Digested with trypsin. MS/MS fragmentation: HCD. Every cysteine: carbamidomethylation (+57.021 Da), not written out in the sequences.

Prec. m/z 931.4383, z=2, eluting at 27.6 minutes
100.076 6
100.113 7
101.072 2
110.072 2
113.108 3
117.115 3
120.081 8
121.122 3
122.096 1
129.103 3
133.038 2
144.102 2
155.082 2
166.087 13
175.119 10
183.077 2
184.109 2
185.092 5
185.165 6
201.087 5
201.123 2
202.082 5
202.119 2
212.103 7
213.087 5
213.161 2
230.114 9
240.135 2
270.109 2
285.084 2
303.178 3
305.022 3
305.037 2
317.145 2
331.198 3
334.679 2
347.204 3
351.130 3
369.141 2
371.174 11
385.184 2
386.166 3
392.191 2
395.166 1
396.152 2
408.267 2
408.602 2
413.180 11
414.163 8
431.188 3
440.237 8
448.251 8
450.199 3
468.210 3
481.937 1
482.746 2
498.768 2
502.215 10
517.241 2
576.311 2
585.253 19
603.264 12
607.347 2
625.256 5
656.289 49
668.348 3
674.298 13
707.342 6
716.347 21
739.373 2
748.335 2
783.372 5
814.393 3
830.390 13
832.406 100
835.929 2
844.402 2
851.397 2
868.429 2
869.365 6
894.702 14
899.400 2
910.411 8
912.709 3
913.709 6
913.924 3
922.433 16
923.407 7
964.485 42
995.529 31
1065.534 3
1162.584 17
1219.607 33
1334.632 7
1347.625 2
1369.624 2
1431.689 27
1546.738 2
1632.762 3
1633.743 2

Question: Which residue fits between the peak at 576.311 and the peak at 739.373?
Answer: The difference is 163.062, which corresponds to tyrosine (Y), residue mass 163.063.

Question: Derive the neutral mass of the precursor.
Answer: Neutral mass: 1860.862 Da; formula: (m/z − 1.00728) × 2.

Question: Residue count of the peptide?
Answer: The peptide is 17 residues long.

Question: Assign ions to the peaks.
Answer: 175.119 -> y1; 347.204 -> y3; 448.251 -> y4; 576.311 -> y5; 739.373 -> y6; 964.485 -> y8; 482.746 -> y8^2+; 1065.534 -> y9; 1162.584 -> y10; 1219.607 -> y11; 1334.632 -> y12; 1431.689 -> y13; 716.347 -> y13^2+; 1632.762 -> y15; 230.114 -> b2; 317.145 -> b3; 431.188 -> b4; 707.342 -> y13-18^2+; 212.103 -> b2-18; 213.087 -> b2-17; 413.180 -> b4-18; 414.163 -> b4-17; 625.256 -> b6-18; 101.072 -> a1; 202.119 -> a2; 922.433 -> precursor-18^2+; 270.109 -> int. PN(deam)G; 468.210 -> int. PN(deam)GPT; 517.241 -> int. PQYQ

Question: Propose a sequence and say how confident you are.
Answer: QTSNPN(deam)GPTPQYQTTAR (prob. 99%)

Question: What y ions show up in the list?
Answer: y1, y3, y4, y5, y6, y8, y9, y10, y11, y12, y13 and y15.

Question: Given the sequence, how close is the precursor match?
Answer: Referenced to the computed m/z of 931.4374, the error is +1.0 ppm.